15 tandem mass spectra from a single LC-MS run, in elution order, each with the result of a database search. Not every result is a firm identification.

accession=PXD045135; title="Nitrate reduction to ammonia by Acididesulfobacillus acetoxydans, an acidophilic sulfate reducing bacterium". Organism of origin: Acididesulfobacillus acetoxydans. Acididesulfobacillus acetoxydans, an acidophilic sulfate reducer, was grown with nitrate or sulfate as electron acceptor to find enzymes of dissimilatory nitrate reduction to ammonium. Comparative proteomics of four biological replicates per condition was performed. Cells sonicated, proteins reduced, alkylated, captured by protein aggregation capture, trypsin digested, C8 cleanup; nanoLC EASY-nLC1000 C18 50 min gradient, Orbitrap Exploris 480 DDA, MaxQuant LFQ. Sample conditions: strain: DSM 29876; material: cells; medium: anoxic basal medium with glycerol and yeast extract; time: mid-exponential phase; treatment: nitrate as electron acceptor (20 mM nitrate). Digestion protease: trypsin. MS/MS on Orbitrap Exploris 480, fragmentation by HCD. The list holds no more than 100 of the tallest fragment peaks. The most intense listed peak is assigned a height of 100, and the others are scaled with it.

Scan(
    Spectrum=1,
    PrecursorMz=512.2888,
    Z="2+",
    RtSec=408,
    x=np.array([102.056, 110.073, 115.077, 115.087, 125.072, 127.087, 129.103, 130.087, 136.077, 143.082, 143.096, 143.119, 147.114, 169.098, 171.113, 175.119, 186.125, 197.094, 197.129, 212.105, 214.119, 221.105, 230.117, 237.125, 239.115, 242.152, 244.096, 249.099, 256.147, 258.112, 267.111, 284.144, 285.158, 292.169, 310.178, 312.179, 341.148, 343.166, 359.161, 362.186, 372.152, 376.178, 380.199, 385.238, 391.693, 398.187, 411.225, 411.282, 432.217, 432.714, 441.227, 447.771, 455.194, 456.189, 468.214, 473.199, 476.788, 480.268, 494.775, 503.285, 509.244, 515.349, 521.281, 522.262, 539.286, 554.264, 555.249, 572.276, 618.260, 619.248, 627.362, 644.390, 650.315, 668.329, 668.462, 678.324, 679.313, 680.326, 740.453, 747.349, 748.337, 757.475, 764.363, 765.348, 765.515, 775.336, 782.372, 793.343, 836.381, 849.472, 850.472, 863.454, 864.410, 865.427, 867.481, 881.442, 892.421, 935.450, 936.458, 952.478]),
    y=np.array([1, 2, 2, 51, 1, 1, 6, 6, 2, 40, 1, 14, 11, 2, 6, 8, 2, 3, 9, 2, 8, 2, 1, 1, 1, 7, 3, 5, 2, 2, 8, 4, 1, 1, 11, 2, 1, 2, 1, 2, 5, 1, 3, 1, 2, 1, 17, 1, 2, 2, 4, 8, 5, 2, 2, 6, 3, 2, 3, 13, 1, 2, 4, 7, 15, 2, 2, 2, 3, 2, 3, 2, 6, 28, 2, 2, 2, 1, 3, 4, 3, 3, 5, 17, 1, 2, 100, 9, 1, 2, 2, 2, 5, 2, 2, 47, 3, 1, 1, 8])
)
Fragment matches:
175.119  y1
515.349  y4
644.390  y5
757.475  y6
447.771  y7 2+
267.111  b2
380.199  b3
509.244  b4
849.472  b7
385.238  y3-NH3
627.362  y5-NH3
740.453  y6-NH3
249.099  b2-H2O
362.186  b3-H2O
102.056  a1
239.115  a2
503.285  precursor-H2O 2+
110.073  imm. H
Proposed peptide: EHLEIARR (prob. 0.90)

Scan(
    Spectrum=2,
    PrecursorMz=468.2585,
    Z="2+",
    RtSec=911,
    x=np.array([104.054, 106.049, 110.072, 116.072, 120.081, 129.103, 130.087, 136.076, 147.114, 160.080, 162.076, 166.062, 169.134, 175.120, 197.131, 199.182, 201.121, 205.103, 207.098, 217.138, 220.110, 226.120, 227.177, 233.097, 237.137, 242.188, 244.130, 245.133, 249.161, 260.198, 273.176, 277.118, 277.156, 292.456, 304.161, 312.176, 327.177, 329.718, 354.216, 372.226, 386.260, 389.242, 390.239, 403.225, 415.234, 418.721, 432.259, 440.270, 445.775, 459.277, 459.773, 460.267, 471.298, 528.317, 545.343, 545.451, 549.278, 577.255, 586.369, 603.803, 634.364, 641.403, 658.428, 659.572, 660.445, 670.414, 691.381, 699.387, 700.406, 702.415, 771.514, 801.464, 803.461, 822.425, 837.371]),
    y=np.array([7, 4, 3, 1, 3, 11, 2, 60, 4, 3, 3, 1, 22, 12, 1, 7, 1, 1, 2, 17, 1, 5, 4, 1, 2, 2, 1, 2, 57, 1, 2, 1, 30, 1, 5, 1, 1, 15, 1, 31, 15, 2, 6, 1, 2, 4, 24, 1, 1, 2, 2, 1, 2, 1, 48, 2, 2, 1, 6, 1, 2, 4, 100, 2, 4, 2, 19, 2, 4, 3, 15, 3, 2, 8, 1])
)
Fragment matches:
147.114  y1
372.226  y3
471.298  y4
634.364  y5
691.381  y6
822.425  y7
245.133  b2
129.103  y1-H2O
130.087  y1-NH3
354.216  y3-H2O
217.138  a2
104.054  imm. M
136.076  imm. Y
Proposed peptide: LMGYVPQK (prob. 0.99)

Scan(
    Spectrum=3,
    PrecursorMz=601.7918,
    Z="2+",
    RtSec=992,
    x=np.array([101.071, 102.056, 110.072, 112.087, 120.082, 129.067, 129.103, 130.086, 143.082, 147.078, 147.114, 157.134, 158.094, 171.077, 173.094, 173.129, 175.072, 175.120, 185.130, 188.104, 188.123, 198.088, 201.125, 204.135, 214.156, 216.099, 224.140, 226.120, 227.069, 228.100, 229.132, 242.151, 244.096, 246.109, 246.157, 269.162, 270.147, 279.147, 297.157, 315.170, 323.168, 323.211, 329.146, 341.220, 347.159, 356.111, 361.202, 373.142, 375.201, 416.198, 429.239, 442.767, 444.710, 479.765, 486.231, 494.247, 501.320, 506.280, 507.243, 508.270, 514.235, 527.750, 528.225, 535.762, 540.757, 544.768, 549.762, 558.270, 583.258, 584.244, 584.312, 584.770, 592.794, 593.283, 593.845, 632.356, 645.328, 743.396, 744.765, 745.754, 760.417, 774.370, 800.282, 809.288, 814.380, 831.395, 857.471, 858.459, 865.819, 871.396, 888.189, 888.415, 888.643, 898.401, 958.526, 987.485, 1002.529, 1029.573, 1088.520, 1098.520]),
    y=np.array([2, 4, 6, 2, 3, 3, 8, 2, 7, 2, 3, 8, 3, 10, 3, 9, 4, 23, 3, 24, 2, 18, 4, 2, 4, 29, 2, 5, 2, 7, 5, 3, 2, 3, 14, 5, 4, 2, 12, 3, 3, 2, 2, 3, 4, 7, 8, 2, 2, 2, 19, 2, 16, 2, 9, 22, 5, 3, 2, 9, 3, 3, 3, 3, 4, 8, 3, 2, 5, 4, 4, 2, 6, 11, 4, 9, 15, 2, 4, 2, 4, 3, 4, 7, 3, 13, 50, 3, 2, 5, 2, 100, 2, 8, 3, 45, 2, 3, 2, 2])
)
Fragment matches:
175.120  y1
361.202  y2
508.270  y3
645.328  y4
774.370  y5
831.395  y6
416.198  y6 2+
888.415  y7
444.710  y7 2+
987.485  y8
494.247  y8 2+
1088.520  y9
544.768  y9 2+
216.099  b2
315.170  b3
158.094  y1-NH3
871.396  y7-NH3
535.762  y9-H2O 2+
198.088  b2-H2O
297.157  b3-H2O
188.104  a2
592.794  precursor-H2O 2+
593.283  precursor-NH3 2+
173.129  internal TV-CO
201.125  internal TV
244.096  internal GGE
102.056  imm. E
110.072  imm. H
112.087  imm. R-NH3
120.082  imm. F
Proposed peptide: NTVGGEHFWR (prob. 0.99)

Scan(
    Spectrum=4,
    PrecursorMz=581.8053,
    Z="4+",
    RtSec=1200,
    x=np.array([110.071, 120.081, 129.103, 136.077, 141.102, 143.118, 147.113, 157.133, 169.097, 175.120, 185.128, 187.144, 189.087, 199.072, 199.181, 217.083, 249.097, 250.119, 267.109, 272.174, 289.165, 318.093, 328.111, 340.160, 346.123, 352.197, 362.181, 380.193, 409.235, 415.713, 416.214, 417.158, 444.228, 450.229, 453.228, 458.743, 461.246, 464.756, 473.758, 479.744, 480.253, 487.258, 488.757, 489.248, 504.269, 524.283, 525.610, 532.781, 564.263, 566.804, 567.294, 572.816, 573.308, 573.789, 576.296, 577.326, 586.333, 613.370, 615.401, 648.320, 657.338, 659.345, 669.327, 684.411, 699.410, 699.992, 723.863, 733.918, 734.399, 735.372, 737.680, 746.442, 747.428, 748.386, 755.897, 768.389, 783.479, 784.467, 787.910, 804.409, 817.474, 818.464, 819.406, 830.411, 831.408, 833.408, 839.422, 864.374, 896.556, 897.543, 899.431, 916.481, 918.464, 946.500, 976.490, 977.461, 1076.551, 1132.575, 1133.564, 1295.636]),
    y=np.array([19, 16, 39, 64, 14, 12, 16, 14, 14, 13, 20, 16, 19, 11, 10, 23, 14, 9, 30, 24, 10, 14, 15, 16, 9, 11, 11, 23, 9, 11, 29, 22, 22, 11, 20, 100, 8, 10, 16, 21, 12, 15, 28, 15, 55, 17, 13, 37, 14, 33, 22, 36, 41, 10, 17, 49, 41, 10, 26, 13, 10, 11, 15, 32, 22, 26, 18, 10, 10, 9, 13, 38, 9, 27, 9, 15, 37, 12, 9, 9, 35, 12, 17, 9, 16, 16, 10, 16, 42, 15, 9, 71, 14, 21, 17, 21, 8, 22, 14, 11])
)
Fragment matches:
175.120  y1
272.174  y2
409.235  y3
577.326  y5
289.165  y5 2+
748.386  y7
819.406  y8
916.481  y9
458.743  y9 2+
352.197  b3
657.338  b6
804.409  b7
453.228  b8 2+
976.490  b9
488.757  b9 2+
1132.575  b11
566.804  b11 2+
1295.636  b12
648.320  b12 2+
899.431  y9-NH3
450.229  y9-NH3 2+
444.228  b8-H2O 2+
479.744  b9-H2O 2+
187.144  a2
340.160  internal PAGN
110.071  imm. H
120.081  imm. F
136.077  imm. Y
Proposed peptide: TLHPHAFTAVGYIPAGNPAHPR (prob. 0.90)
Probable co-eluting peptide: EHLVAELVPR [z=2] - b2 267.109, b3 380.193, y5 613.370, y7 783.479, y8 896.556

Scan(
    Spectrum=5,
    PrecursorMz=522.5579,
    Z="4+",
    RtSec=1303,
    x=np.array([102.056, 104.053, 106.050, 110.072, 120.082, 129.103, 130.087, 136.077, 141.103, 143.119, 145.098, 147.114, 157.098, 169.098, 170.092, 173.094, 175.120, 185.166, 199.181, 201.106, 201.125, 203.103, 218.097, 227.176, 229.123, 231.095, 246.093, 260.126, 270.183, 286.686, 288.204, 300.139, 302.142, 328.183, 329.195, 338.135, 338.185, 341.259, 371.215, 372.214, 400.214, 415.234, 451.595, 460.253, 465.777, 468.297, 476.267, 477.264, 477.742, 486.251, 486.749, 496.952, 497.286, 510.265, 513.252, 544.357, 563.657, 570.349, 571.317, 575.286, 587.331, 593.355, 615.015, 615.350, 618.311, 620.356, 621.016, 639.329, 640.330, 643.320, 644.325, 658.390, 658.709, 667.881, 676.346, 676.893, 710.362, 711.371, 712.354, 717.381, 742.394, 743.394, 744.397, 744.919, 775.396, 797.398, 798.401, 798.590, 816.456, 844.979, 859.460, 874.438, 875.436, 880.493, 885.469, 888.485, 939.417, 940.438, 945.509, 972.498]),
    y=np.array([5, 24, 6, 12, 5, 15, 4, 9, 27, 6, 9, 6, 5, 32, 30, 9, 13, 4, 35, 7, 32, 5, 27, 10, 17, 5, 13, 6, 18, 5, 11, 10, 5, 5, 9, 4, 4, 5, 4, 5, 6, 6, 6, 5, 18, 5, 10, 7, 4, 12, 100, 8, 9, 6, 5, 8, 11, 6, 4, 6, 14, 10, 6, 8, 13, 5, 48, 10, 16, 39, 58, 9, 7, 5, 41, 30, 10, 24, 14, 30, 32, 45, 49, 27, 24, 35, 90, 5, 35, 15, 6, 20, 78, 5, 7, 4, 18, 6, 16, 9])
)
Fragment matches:
147.114  y1
415.234  y5
570.349  y11 2+
744.919  y14 2+
496.952  y14 3+
844.979  y16 2+
563.657  y16 3+
880.493  y17 2+
587.331  y17 3+
621.016  y18 3+
658.709  y19 3+
227.176  b2
129.103  y1-H2O
130.087  y1-NH3
667.881  y13-NH3 2+
199.181  a2
110.072  imm. H
497.286  y14 3+ isotope
Proposed peptide: IITASIHPDKIRDVIGPGGK (prob. 0.90)
Probable co-eluting peptide: NMSAYFGPR [z=2] - y1 175.120, b2 246.093, y3 329.195, y4 476.267, y5 639.329, y6 710.362, y7 797.398

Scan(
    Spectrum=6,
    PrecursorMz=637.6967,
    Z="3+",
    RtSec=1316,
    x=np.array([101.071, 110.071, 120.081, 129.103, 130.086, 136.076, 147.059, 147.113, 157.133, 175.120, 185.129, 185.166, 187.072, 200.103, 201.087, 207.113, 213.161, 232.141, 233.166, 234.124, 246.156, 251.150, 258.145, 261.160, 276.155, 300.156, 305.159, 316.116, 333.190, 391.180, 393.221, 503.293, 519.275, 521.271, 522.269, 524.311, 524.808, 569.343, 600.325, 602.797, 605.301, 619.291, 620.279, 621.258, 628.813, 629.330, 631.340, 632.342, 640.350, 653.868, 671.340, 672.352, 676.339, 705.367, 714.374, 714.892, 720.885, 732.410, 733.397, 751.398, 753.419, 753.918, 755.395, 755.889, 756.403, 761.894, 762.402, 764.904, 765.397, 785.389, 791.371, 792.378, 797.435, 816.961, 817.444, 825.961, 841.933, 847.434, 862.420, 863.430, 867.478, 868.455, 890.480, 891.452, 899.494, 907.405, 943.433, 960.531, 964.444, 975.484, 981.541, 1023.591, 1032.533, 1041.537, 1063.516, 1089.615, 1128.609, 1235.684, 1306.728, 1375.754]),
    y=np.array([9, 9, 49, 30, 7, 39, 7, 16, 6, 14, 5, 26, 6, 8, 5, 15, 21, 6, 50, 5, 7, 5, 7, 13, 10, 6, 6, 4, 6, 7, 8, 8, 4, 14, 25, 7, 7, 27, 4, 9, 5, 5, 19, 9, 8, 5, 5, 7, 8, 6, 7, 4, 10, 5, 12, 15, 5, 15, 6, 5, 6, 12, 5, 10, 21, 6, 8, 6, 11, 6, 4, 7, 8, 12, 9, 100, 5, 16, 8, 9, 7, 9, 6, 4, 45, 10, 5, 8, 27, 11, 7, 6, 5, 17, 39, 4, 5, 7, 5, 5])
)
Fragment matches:
147.113  y1
276.155  y2
391.180  y3
519.275  y4
960.531  y8
1235.684  y10
1306.728  y11
653.868  y11 2+
753.918  y13 2+
797.435  y14 2+
825.961  y15 2+
899.494  y16 2+
261.160  b2
640.350  b12 2+
129.103  y1-H2O
130.086  y1-NH3
258.145  y2-H2O
816.961  y15-H2O 2+
817.444  y15-NH3 2+
890.480  y16-H2O 2+
631.340  b12-H2O 2+
1375.754  b13-NH3
233.166  a2
120.081  imm. F
Proposed peptide: LFGSSLAFKAEKLKDEK (prob. 0.99)

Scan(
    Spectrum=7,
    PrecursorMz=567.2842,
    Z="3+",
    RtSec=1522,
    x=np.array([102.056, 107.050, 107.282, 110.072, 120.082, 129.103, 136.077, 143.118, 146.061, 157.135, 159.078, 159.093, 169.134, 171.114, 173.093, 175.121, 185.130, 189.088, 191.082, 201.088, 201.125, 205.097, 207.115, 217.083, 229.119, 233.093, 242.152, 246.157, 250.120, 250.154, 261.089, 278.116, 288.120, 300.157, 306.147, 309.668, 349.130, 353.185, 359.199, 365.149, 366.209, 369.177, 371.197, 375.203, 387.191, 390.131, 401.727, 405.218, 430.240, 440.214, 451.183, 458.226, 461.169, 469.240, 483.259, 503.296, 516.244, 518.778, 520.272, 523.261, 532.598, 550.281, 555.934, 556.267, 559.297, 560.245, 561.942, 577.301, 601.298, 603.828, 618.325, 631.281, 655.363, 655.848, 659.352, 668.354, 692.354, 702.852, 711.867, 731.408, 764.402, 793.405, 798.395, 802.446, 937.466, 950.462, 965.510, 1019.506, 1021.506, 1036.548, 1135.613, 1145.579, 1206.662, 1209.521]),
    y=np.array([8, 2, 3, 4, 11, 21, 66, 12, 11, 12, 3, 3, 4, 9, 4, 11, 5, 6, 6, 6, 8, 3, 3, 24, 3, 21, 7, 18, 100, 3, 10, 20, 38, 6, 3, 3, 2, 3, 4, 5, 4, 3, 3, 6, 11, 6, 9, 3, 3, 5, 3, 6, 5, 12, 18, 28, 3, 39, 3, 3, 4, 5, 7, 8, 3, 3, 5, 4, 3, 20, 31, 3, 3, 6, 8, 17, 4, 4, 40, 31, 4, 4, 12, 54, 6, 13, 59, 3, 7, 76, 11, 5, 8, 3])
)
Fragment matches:
175.121  y1
246.157  y2
375.203  y3
503.296  y4
618.325  y5
309.668  y5 2+
731.408  y6
366.209  y6 2+
802.446  y7
401.727  y7 2+
965.510  y8
483.259  y8 2+
1036.548  y9
518.778  y9 2+
1135.613  y10
1206.662  y11
603.828  y11 2+
668.354  y12 2+
711.867  y13 2+
793.405  y14 2+
278.116  b2
365.149  b3
601.298  y5-NH3
659.352  y12-H2O 2+
261.089  b2-NH3
250.120  a2
143.118  internal AV-CO
157.135  internal AI-CO
171.114  internal AV
173.093  internal EA-CO
185.130  internal AI
189.088  internal SE-CO
201.088  internal EA
201.125  internal ID-CO
217.083  internal SE
229.119  internal ID
242.152  internal AVA
288.120  internal SEA
300.157  internal EAV
306.147  internal AYA
371.197  internal EAVA
387.191  internal SEAV
405.218  internal AVAY
451.183  internal YSEA
102.056  imm. E
136.077  imm. Y
Proposed peptide: NYSEAVAYAIDKEAR (prob. 0.99)

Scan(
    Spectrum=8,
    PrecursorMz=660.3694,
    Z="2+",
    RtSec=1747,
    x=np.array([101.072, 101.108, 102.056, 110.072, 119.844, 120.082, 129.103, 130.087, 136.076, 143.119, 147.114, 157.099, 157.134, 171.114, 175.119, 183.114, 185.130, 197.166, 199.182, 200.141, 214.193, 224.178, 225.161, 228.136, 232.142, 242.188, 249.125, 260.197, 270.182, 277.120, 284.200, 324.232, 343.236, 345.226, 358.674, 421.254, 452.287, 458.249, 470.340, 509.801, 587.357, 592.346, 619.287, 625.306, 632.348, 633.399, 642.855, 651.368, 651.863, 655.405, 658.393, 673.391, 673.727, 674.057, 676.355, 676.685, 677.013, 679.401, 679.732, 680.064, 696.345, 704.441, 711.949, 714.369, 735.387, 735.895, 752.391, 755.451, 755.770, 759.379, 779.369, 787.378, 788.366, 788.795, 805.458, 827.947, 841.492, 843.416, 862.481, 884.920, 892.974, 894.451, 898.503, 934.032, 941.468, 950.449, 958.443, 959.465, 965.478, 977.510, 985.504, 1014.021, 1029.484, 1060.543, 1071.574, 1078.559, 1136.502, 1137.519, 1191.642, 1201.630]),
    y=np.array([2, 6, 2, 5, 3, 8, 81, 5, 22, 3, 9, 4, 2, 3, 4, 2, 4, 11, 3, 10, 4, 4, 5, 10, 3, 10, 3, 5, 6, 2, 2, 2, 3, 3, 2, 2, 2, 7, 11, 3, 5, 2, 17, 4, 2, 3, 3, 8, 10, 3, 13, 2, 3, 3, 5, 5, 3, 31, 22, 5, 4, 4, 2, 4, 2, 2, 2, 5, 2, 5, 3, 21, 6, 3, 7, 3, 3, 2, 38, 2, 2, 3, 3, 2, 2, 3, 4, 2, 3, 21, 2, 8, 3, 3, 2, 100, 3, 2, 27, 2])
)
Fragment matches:
175.119  y1
232.142  y2
345.226  y3
587.357  y5
658.393  y6
805.458  y7
862.481  y8
977.510  y9
1078.559  y10
1191.642  y11
242.188  b2
343.236  b3
1060.543  y10-H2O
224.178  b2-H2O
225.161  b2-NH3
1071.574  b10-NH3
101.108  a1
214.193  a2
651.368  precursor-H2O 2+
651.863  precursor-NH3 2+
284.200  internal ILG
102.056  imm. E
120.082  imm. F
Proposed peptide: KITDGFAEILGR (prob. 0.90)
Probable co-eluting peptide: RFEADPAYADFATM[Oxidation]MVK [z=3] - y1 147.114, b5 619.287, y5 625.306, y6 696.345, b7 787.378, y7 843.416, y8 958.443, y9 1029.484, b10 1136.502

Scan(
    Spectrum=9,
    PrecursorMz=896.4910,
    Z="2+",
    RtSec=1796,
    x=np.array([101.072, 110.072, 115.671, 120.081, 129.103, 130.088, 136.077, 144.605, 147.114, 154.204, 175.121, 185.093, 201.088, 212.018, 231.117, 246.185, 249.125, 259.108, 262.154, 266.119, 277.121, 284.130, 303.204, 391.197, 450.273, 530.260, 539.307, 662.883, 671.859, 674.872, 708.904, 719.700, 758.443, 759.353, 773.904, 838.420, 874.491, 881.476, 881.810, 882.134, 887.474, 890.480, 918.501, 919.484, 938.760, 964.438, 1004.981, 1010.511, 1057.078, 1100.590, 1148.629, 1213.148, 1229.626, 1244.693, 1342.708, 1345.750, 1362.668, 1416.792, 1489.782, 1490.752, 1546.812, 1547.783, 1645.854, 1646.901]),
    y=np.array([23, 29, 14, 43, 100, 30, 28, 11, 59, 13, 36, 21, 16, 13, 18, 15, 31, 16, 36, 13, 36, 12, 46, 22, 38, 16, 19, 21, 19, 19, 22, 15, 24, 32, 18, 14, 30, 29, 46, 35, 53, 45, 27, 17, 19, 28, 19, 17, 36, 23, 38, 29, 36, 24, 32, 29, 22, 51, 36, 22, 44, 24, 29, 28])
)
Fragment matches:
147.114  y1
246.185  y2
303.204  y3
450.273  y4
918.501  y8
1244.693  y11
1345.750  y12
1416.792  y13
708.904  y13 2+
758.443  y14 2+
277.121  b2
874.491  b8
1100.590  b10
1229.626  b11
1342.708  b12
671.859  b12 2+
1489.782  b13
1546.812  b14
773.904  b14 2+
1645.854  b15
129.103  y1-H2O
130.088  y1-NH3
259.108  b2-H2O
530.260  b5-H2O
249.125  a2
887.474  precursor-H2O 2+
120.081  imm. F
Proposed peptide: EFVATAVRPEEIFGVK (prob. 0.99)

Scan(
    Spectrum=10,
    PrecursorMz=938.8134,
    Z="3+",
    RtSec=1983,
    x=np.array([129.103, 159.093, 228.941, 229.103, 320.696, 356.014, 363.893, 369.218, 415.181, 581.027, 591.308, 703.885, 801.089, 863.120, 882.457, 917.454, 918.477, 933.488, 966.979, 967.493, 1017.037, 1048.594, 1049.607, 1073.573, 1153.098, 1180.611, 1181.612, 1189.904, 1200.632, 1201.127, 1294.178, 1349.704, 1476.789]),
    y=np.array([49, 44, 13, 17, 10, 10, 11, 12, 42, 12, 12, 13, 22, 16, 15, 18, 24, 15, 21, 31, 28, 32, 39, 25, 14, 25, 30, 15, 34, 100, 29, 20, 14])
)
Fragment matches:
1180.611  y10
917.454  y18 2+
966.979  y19 2+
1200.632  y24 2+
229.103  b2
415.181  b3
882.457  b8
369.218  internal PSAL
159.093  imm. W
1181.612  y10 isotope
Proposed peptide: MPWPSALVVGNEGAGPAPAFKEQAYAR (prob. 0.60)

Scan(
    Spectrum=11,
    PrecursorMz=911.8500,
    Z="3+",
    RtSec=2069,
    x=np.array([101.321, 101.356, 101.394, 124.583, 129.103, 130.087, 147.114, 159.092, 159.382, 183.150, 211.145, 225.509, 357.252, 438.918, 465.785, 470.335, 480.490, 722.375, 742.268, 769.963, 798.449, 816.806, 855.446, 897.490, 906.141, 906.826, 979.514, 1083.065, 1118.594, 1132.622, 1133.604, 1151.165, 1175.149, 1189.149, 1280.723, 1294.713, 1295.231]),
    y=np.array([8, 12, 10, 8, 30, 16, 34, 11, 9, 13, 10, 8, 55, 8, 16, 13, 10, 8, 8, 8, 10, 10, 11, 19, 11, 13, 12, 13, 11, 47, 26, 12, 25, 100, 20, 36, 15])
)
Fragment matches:
147.114  y1
357.252  y3
470.335  y4
798.449  y13 2+
1151.165  y20 2+
816.806  y21 3+
1294.713  b12
897.490  b16 2+
1083.065  b19 2+
1132.622  b20 2+
1189.149  b21 2+
130.087  y1-NH3
1280.723  y22-NH3 2+
129.103  a2
183.150  internal IP-CO
211.145  internal IP
Proposed peptide: GVEFGEIVIPPRRVEDEELVLPLK (prob. 0.90)

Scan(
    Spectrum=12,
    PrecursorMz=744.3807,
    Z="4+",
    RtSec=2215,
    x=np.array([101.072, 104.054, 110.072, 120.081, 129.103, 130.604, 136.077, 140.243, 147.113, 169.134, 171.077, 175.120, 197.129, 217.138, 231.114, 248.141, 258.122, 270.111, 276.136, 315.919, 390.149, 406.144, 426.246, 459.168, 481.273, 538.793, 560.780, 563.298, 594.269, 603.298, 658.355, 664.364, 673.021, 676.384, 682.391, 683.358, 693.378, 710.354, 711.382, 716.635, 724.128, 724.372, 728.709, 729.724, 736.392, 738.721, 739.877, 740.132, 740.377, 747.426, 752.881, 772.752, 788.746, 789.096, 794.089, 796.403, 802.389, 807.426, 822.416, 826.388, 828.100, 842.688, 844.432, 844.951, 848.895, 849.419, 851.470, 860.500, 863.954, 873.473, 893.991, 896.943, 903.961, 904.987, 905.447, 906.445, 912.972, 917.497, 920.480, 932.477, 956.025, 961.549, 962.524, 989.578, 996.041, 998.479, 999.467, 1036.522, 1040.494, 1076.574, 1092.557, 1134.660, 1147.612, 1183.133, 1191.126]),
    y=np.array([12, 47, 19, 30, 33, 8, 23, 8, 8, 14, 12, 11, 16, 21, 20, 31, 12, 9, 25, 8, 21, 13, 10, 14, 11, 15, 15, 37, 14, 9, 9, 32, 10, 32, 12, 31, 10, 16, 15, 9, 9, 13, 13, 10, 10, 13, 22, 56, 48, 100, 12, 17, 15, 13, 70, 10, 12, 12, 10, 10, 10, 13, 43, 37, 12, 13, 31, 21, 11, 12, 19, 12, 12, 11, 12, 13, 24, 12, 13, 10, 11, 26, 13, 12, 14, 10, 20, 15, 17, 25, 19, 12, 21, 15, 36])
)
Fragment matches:
147.113  y1
563.298  y4
676.384  y5
747.426  y6
860.500  y7
961.549  y8
481.273  y8 2+
1076.574  y9
538.793  y9 2+
1147.612  y10
844.432  y15 2+
912.972  y16 2+
1092.557  y19 2+
728.709  y19 3+
794.089  y21 3+
276.136  b2
129.103  y1-H2O
903.961  y16-H2O 2+
258.122  b2-H2O
390.149  b3-NH3
848.895  b15-H2O 2+
905.447  b16-H2O 2+
998.479  b18-H2O 2+
101.072  a1
248.141  a2
739.877  precursor-H2O 4+
740.132  precursor-NH3 4+
169.134  internal PV-CO
197.129  internal PV
693.378  internal PVIM[Oxidation]VH
104.054  imm. M
110.072  imm. H
120.081  imm. F
740.377  precursor-NH3 4+ isotope
Proposed peptide: QFMSTPVIM[Oxidation]VHPNDTIADTIALMREK (prob. 0.90); QFM[Oxidation]STPVIMVHPNDTIADTIALMREK (prob. 0.10)

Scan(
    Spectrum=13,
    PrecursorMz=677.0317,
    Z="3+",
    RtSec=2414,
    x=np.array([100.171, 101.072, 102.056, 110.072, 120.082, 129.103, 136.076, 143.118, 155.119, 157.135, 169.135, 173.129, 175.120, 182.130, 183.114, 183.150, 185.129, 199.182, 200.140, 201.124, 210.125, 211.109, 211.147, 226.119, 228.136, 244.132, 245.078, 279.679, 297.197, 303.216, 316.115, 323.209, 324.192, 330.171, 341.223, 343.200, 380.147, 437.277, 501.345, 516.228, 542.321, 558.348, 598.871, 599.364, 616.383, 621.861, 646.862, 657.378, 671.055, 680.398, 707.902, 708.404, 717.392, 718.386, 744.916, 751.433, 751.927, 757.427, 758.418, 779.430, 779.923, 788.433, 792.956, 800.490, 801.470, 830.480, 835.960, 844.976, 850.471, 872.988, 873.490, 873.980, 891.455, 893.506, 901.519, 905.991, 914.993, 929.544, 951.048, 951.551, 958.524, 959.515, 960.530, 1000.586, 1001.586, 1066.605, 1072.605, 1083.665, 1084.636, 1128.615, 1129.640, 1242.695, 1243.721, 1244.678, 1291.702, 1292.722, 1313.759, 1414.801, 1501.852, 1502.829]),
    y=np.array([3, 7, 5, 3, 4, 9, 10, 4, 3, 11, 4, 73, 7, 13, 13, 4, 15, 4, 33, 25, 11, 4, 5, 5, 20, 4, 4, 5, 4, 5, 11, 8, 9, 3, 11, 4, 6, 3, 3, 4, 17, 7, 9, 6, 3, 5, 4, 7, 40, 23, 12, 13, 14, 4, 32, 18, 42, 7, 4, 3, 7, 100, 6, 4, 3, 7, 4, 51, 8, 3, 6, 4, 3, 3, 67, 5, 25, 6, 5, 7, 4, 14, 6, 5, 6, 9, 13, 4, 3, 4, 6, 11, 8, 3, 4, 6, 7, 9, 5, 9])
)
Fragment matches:
717.392  y6
830.480  y7
959.515  y8
1072.605  y9
1242.695  y11
621.861  y11 2+
1313.759  y12
657.378  y12 2+
1414.801  y13
707.902  y13 2+
757.427  y14 2+
792.956  y15 2+
850.471  y16 2+
914.993  y17 2+
201.124  b2
330.171  b3
516.228  b5
129.103  y1-H2O
905.991  y17-H2O 2+
183.114  b2-H2O
173.129  a2
316.115  internal EDA
343.200  internal AVTA
102.056  imm. E
708.404  y13 2+ isotope
Proposed peptide: TVEDAVTAGLIELGVEREK (prob. 0.90)
Probable co-eluting peptide: IAVGSVPIYQAAIEAIEKR [z=3] - y1 175.120, b2 185.129, y2 303.216, b4 341.223, y5 616.383, y8 929.544, y9 1000.586, y11 1291.702, y13 1501.852

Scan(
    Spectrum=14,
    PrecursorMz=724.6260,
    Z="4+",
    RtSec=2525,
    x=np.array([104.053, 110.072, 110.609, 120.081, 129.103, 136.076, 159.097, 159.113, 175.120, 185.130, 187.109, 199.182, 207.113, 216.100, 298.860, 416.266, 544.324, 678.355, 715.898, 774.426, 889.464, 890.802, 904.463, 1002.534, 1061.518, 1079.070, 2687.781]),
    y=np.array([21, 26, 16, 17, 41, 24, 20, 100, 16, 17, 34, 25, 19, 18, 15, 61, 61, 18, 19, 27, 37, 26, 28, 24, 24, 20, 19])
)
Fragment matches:
175.120  y1
416.266  y4
544.324  y5
774.426  y7
889.464  y8
1002.534  y9
187.109  b2
1061.518  b18 2+
678.355  y12-H2O 2+
159.113  a2
185.130  internal IA
104.053  imm. M
120.081  imm. F
Proposed peptide: SVELEM[Oxidation]FLEKGDKEELLDMVQGIAR (prob. 0.90)

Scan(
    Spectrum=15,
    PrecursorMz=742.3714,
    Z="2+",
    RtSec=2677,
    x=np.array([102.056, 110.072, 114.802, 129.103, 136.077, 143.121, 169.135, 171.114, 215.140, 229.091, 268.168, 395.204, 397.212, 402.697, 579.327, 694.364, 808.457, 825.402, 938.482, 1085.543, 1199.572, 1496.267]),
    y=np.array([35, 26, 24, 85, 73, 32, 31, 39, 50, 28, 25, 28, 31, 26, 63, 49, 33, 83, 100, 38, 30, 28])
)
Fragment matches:
395.204  y3
579.327  y5
694.364  y6
825.402  y7
938.482  y8
1085.543  y9
1199.572  y10
171.114  b2
136.077  imm. Y
Proposed peptide: GINNFLMDLAYGR (prob. 0.90)